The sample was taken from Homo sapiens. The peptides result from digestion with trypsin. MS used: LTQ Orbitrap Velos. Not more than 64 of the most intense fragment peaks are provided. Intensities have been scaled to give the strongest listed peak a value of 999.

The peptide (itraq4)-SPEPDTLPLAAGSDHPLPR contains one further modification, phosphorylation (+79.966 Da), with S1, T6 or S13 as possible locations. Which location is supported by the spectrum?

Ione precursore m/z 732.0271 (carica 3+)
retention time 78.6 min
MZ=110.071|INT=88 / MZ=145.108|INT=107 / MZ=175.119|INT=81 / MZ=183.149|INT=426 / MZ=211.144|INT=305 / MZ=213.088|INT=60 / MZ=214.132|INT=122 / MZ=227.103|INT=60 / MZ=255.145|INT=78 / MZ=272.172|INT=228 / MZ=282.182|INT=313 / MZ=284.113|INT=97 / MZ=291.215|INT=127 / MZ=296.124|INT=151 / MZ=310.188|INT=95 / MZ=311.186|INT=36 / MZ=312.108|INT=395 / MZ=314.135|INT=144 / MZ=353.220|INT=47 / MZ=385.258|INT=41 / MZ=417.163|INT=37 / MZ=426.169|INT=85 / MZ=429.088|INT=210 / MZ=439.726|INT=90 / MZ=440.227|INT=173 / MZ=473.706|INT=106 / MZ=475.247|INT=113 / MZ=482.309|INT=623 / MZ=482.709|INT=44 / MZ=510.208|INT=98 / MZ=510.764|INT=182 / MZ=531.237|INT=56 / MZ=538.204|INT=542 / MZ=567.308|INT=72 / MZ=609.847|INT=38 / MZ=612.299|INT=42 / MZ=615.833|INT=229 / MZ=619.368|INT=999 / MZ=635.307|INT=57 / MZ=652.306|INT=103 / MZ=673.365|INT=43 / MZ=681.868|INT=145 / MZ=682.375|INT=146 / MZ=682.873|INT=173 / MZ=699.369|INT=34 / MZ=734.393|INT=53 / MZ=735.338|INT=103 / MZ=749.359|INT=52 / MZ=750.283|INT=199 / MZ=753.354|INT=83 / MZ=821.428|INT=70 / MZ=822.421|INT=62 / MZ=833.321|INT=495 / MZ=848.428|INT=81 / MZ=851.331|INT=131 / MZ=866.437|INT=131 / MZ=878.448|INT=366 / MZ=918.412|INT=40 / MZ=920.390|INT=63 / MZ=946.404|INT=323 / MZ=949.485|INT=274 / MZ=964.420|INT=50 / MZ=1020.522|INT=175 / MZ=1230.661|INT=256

The site is S1, and the peptide is written (itraq4)-S(ph)PEPDTLPLAAGSDHPLPR. There is a fit between b1 at 312.108, b3 at 538.204 and b5 at 750.283 and S1, and none between b1 at 312.108, b3 at 538.204 and b5 at 750.283 and T6. With the modification on S1 there is a fit to b1 at 312.108, b3 at 538.204 and y8 at 878.448; with it on S13 there is not.

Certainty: very strong
Identified fragments:
110.071 imm(H)
145.108 tag ion
175.119 y1
183.149 internal-LP-28
211.144 internal-LP
213.088 internal-PD
227.103 internal-PE
255.145 y2-17
272.172 y2
282.182 internal-PLA
284.113 a1
296.124 internal-PDT-18
310.188 y5^2+
311.186 b2-98
312.108 b1
314.135 internal-PDT
353.220 internal-PLAA
385.258 y3
439.726 y8^2+
440.227 b3-98
475.247 y9^2+
482.309 y4
510.208 a3
510.764 y10^2+
538.204 b3
567.308 y11^2+
615.833 y12^2+
619.368 y5
652.306 b5-98
699.369 precursor-98^3+
734.393 y6
750.283 b5
753.354 b6-98
821.428 y7
822.421 y7 isotope
833.321 b6-18
851.331 b6
866.437 b7-98
878.448 y8
946.404 b7-18
949.485 y9
964.420 b7
1020.522 y10
1230.661 y12